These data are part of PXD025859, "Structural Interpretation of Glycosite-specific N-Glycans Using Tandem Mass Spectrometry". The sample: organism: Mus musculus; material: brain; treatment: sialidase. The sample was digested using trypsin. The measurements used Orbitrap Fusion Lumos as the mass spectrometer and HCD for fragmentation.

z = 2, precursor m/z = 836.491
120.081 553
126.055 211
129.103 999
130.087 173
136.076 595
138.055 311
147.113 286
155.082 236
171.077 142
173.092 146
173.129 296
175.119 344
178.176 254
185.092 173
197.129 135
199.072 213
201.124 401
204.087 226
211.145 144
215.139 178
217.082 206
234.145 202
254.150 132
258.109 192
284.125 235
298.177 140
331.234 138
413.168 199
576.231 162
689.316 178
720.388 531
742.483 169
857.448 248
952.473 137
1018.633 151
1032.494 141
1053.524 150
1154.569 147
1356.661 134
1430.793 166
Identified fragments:
m/z 129.103: y1-H2O+
m/z 130.087: y1-NH3+
m/z 136.076: imm. Y
m/z 147.113: y1+
m/z 331.234: y3+
m/z 742.483: y7+
m/z 1018.633: y9+
m/z 1430.793: y13+
Candidates, best first:
- LKPGEEYIVNVVALK [85%]
Monoisotopic mass: 1670.9607 Da
Intensity explained: 27%
Bond coverage: 5 of 14
Residues whose order the peaks leave open: L1-K2, P3-E6, Y7-I8, V9-V12, A13-L14